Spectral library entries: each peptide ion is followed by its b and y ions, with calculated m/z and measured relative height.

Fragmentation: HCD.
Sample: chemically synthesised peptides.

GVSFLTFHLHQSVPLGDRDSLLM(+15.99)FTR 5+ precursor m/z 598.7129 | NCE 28
1. 768.896 [100] <y13++>
2. 423.235 [51] <y3>
3. 570.270 [44] <y4>
4. 867.120 [37] <y22+++>
5. 512.933 [36] <y13+++>
6. 157.097 [30] <b2>
7. 769.734 [29] <b21+++>
8. 663.827 [28] <y11++>
9. 829.425 [27] <y21+++>
10. 727.383 [17] <b13++>
11. 795.743 [13] <y20+++>
12. 796.439 [12] <y6>
13. 720.369 [11] <y12++>
14. 175.119 [11] <y1>
15. 244.129 [11] <b3>
16. 276.167 [10] <y2>
17. 861.946 [9] <y15++>
18. 732.039 [9] <b20+++>
19. 677.849 [9] <b12++>
20. 683.354 [8] <y5>
21. 555.303 [8] <b15+++>
22. 342.181 [7] <y5++>
23. 634.333 [7] <b11++>
24. 807.429 [7] <b22+++>
25. 663.339 [6] <y17+++>
26. 504.282 [6] <b5>
27. 1154.599 [5] <y9>
28. 285.639 [5] <y4++>
29. 391.198 [4] <b4>

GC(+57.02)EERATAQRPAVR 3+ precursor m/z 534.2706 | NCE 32
1. 442.277 [100] <y4>
2. 713.846 [93] <b13++>
3. 175.119 [75] <y1>
4. 580.267 [68] <b10++>
5. 218.059 [44] <b2>
6. 485.283 [33] <y9++>
7. 664.312 [25] <b12++>
8. 221.642 [17] <y4++>
9. 449.764 [16] <y8++>
10. 875.368 [14] <b8>
11. 632.246 [10] <b5>
12. 804.331 [9] <b7>
13. 1003.426 [8] <b9>
14. 692.376 [8] <y12++>
15. 347.102 [7] <b3>
16. 363.722 [6] <y6++>
17. 299.693 [6] <y5++>
18. 703.283 [5] <b6>
19. 399.241 [4] <y7++>

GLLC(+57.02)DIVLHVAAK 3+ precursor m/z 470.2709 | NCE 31
1. 737.467 [100] <y7>
2. 563.308 [96] <y10++>
3. 638.398 [84] <y6>
4. 525.314 [61] <y5>
5. 965.578 [60] <y9>
6. 171.113 [51] <b2>
7. 850.551 [40] <y8>
8. 388.255 [32] <y4>
9. 619.850 [30] <y11++>
10. 289.187 [29] <y3>
11. 483.293 [26] <y9++>
12. 147.113 [22] <y1>
13. 218.150 [21] <y2>
14. 369.237 [15] <y7++>
15. 425.779 [11] <y8++>
16. 1125.609 [11] <y10>
17. 284.197 [10] <b3>
18. 263.161 [8] <y5++>
19. 319.703 [7] <y6++>
20. 1021.550 [4] <b9>
21. 511.279 [2] <b9++>
22. 559.254 [1] <b5>

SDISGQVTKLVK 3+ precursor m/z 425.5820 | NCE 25
1. 480.298 [100] <y9++>
2. 536.840 [68] <y10++>
3. 436.782 [24] <y8++>
4. 203.066 [24] <b2>
5. 594.353 [15] <y11++>
6. 147.113 [12] <y1>
7. 687.476 [11] <y6>
8. 588.408 [9] <y5>
9. 959.588 [7] <y9>
10. 316.150 [3] <b3>
11. 408.271 [3] <y7++>
12. 872.556 [3] <y8>
13. 246.181 [3] <y2>
14. 359.265 [2] <y3>
15. 487.360 [2] <y4>
16. 403.182 [1] <b4>
17. 815.535 [1] <y7>
18. 344.242 [1] <y6++>
19. 588.262 [1] <b6>
20. 294.708 [1] <y5++>
21. 1029.557 [1] <b10>

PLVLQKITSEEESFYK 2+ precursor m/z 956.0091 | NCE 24
1. 1232.568 [100] <y10>
2. 1119.484 [80] <y9>
3. 850.941 [75] <y14++>
4. 801.406 [60] <y13++>
5. 801.425 [60] <b14++>
6. 1360.663 [60] <y11>
7. 310.213 [55] <b3>
8. 1488.722 [52] <y12>
9. 1601.806 [50] <y13>
10. 1601.842 [50] <b14>
11. 1018.436 [47] <y8>
12. 679.450 [46] <b6>
13. 792.534 [45] <b7>
14. 551.355 [43] <b5>
15. 211.144 [35] <b2>
16. 544.277 [35] <y4>
17. 310.176 [29] <y2>
18. 893.582 [26] <b8>
19. 802.362 [25] <y6>
20. 423.297 [23] <b4>
21. 882.956 [18] <b15++>
22. 1367.742 [18] <b12>
23. 931.404 [18] <y7>
24. 147.113 [17] <y1>
25. 980.614 [14] <b9>
26. 673.319 [14] <y5>
27. 1454.774 [12] <b13>
28. 457.245 [9] <y3>

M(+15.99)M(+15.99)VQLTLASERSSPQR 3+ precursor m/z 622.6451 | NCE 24
1. 786.429 [100] <y14++>
2. 736.894 [93] <y13++>
3. 616.323 [60] <y11++>
4. 672.865 [43] <y12++>
5. 295.078 [26] <b2>
6. 859.946 [13] <y15++>
7. 394.146 [11] <b3>
8. 565.799 [10] <y10++>
9. 509.257 [7] <y9++>
10. 522.205 [5] <b4>
11. 574.294 [5] <y5>
12. 473.739 [4] <y8++>
13. 175.119 [4] <y1>
14. 365.701 [4] <y6++>
15. 635.289 [3] <b5>
16. 846.408 [3] <b15++>

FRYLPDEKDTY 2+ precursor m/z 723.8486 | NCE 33
1. 792.404 [100] <b6>
2. 582.788 [79] <b9++>
3. 580.324 [75] <b4>
4. 921.446 [61] <b7>
5. 633.312 [34] <b10++>
6. 182.081 [31] <y1>
7. 283.129 [18] <y2>
8. 1049.542 [18] <b8>
9. 980.457 [15] <y8>
10. 304.177 [14] <b2>
11. 1164.568 [14] <b9>
12. 467.240 [13] <b3>
13. 526.251 [11] <y4>
14. 867.373 [11] <y7>
15. 655.293 [9] <y5>
16. 677.377 [3] <b5>
17. 525.274 [3] <b8++>
18. 770.320 [1] <y6>
19. 398.156 [1] <y3>

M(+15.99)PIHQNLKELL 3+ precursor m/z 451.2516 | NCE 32
1. 132.102 [100] <y1>
2. 502.324 [28] <y4>
3. 497.788 [27] <y8++>
4. 245.186 [26] <y2>
5. 602.856 [18] <y10++>
6. 358.180 [18] <b3>
7. 554.284 [13] <b9++>
8. 850.424 [13] <b7>
9. 495.238 [12] <b4>
10. 729.451 [10] <y6>
11. 615.408 [10] <y5>
12. 737.340 [8] <b6>
13. 369.174 [6] <b6++>
14. 994.568 [6] <y8>
15. 245.095 [5] <b2>
16. 857.509 [5] <y7>
17. 623.297 [4] <b5>
18. 312.152 [3] <b5++>
19. 374.229 [3] <y3>
20. 610.826 [3] <b10++>
21. 429.258 [3] <y7++>
22. 248.123 [2] <b4++>